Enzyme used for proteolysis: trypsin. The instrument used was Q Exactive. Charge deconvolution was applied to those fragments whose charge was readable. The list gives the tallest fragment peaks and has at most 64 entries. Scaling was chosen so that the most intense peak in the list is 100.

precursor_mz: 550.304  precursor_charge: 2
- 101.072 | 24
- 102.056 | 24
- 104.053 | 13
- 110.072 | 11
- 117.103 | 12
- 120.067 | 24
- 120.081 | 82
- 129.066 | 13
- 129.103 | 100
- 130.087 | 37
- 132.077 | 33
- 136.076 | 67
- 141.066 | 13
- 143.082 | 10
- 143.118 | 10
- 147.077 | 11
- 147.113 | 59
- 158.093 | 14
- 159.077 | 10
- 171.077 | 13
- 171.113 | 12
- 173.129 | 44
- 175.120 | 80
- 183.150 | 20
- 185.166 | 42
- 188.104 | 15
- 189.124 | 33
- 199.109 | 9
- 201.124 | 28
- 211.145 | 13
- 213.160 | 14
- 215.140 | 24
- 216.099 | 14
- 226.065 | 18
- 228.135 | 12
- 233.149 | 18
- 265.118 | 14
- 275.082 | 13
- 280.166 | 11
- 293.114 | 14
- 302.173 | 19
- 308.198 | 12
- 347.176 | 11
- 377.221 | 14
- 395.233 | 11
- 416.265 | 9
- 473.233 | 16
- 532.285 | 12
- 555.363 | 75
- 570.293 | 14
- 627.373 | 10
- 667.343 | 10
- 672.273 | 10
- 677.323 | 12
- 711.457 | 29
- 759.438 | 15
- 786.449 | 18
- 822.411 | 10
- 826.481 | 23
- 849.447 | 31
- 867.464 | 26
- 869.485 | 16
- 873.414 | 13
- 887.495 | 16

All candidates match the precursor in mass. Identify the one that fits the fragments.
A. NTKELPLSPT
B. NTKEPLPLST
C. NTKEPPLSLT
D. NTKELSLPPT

Answer: C
Matched ions (b and y): 4 for A, 5 for B, 8 for C and 5 for D.

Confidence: 0.99
Assigned peaks: b8-H2O (849.447), b8 (867.464), y2-H2O (215.140), y1-H2O (102.056), y1 (120.067), y3-H2O (302.173), y2 (233.149), b4 (473.233), a2 (188.104), b2 (216.099), b5 (570.293), y6 (627.373), b6 (667.343)